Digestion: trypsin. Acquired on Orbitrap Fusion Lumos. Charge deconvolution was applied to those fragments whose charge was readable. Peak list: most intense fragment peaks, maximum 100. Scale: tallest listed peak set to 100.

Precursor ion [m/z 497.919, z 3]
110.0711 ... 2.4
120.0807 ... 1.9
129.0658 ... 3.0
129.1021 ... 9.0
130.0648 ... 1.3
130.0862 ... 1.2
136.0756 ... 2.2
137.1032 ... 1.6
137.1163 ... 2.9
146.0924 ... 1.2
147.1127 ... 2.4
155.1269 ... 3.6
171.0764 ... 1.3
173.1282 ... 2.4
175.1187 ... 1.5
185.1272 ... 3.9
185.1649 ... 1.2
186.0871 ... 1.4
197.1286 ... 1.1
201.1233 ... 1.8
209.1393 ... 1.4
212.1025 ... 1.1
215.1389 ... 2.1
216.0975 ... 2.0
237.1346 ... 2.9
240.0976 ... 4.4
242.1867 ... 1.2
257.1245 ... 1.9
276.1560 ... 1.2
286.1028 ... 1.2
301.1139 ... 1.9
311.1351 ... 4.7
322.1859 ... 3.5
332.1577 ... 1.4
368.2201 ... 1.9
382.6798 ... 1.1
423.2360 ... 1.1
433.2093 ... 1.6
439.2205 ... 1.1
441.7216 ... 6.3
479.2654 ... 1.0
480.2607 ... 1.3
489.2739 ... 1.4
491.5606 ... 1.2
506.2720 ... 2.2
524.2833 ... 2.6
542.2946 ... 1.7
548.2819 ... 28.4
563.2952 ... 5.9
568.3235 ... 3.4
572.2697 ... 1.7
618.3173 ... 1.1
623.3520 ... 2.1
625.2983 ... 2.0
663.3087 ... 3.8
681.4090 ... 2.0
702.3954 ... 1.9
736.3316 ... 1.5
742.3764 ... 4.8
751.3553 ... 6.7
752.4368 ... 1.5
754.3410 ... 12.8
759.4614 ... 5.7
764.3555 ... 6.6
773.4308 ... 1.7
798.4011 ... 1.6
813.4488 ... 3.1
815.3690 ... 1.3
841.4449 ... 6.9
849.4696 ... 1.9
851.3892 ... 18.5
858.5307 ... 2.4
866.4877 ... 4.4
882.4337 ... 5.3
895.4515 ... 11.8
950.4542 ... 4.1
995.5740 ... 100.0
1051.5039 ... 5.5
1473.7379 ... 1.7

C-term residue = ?
R = arginine.

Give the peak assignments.
185.1272 y1; 322.1859 y2; 548.2819 y4; 663.3087 y5; 332.1577 y5(2+); 764.3555 y6; 382.6798 y6(2+); 851.3892 y7; 950.4542 y8; 1051.5039 y9; 618.3173 y11(2+); 257.1245 b2; 542.2946 b5; 240.0976 b2-NH3; 311.1351 b3-NH3; 423.2360 b4-H2O; 524.2833 b5-H2O; 623.3520 b6-H2O; 110.0711 immonium H

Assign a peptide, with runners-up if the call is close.
QQALTVSTDPEHR[+10.0083]
Estimated confidence: confident

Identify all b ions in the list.
b2 and b5.